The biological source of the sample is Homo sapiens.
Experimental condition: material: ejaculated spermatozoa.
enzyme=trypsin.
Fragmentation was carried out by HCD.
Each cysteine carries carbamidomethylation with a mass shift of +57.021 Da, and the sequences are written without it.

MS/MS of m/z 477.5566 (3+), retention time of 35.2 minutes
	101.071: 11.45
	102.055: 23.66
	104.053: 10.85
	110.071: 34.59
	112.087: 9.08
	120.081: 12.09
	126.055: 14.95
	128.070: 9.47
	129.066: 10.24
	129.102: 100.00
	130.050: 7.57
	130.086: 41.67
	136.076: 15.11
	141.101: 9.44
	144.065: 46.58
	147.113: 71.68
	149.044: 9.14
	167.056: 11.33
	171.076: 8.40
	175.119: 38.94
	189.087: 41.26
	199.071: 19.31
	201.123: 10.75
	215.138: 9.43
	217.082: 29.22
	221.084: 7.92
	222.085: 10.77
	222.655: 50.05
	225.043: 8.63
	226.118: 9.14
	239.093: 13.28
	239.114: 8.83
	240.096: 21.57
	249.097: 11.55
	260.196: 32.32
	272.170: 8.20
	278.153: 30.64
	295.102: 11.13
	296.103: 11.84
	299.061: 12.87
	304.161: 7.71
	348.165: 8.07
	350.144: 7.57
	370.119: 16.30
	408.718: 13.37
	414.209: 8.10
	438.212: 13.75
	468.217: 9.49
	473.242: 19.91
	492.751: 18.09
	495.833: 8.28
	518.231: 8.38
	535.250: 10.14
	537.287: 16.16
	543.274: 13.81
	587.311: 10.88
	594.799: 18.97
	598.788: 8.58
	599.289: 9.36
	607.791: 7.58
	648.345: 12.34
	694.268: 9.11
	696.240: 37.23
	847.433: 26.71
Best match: DTETHAQLQEMK [99%]
Formula: C58H95N17O23S; Theoretical neutral mass: 1429.6507 Da; Precursor mass error: -1.9 ppm; Matched intensity: 45%; Measured neutral mass: 1429.648 Da; Residues the ladder does not order: D1-T2, A6-L8, Q9-E10
Matched peaks: 129.102: y1-H2O, 147.113: y1, 130.086: y1-NH3, 189.087: a2, 110.071: H immonium, 278.153: y2, 217.082: b2, 847.433: y7, 102.055: E immonium, 199.071: b2-H2O, 492.751: y8²⁺, 543.274: y9²⁺, 438.212: int(THAQ), 101.071: Q immonium, 104.053: M immonium, 535.250: y4, 599.289: y10-H2O²⁺ isotope, 598.788: y10-H2O²⁺, 518.231: y4-NH3, 607.791: y10²⁺